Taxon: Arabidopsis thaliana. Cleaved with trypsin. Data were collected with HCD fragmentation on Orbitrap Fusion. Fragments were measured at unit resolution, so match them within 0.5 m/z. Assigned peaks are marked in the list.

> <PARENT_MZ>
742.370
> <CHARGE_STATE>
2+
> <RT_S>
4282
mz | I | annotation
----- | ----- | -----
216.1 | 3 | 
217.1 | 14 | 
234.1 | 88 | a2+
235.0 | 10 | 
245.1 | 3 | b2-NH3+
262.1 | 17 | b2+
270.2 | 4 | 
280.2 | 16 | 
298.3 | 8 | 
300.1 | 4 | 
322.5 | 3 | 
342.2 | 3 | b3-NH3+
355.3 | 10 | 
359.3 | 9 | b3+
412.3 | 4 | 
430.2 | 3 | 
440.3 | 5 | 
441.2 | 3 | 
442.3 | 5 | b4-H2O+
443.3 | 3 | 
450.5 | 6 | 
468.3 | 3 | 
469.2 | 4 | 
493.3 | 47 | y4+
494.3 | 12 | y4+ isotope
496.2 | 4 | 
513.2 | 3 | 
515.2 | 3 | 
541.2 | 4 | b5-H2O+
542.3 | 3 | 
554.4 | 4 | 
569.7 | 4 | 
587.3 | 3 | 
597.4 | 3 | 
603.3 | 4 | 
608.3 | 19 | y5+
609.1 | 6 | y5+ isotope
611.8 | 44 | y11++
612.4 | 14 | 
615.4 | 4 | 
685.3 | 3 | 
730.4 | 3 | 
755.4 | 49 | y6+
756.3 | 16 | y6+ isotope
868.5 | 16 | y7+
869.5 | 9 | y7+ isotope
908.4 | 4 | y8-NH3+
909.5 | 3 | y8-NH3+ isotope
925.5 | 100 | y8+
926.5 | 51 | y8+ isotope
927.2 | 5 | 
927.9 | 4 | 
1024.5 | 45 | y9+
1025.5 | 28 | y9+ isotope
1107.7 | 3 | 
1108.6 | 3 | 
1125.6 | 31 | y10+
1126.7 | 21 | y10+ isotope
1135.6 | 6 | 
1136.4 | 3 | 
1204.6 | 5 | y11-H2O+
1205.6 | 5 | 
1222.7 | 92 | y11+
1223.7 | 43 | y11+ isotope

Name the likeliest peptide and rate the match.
{"NFPTVGLFDGNFR": "confident"}

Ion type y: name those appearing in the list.
y4, y5, y6, y7, y8, y9, y10 and y11.

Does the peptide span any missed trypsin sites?
There are none.

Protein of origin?
AT5G66420 protein (At5g66420, Q9FJZ7), residues 596 to 608; it is shared, with other genes numbering 3.